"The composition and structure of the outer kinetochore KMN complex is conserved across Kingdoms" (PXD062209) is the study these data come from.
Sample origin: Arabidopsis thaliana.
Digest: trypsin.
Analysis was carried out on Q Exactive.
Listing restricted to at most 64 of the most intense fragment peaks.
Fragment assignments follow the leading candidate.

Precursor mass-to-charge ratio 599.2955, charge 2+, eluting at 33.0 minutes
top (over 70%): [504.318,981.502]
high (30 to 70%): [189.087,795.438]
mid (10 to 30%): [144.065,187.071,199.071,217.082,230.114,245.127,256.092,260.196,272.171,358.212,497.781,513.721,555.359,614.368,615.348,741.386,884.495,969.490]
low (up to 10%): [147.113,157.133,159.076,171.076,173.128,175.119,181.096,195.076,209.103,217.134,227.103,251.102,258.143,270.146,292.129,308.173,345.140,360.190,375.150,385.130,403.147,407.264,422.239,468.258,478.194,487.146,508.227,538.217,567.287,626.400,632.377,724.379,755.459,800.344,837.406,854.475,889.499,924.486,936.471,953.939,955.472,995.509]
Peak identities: 147.113 -> y_1+, 260.196 -> y_2+, 407.264 -> y_3+, 504.318 -> y_4+, 632.377 -> y_5+, 795.438 -> y_6+, 924.486 -> y_7+, 981.502 -> y_8+, 217.082 -> b_2+, 403.147 -> b_4+, 615.348 -> y_5-NH3+, 199.071 -> b_2-H2O+, 256.092 -> b_3-H2O+, 385.130 -> b_4-H2O+, 189.087 -> a_2+, 375.150 -> a_4+, 159.076 -> TG internal, 187.071 -> GE internal, 217.134 -> PF-CO internal, 245.127 -> PF internal, 292.129 -> YQ internal, 358.212 -> PFL internal, 478.194 -> GEYQ internal
Peptide: DTGEYQPFLK, probability 99%
PTMs: none | Calculated mass: 1196.5714 Da | Error: +4.2 ppm | Cleavages seen: 8 of 9 | Precursor neutral mass: 1196.576 Da | Residues whose order the peaks leave open: D1-T2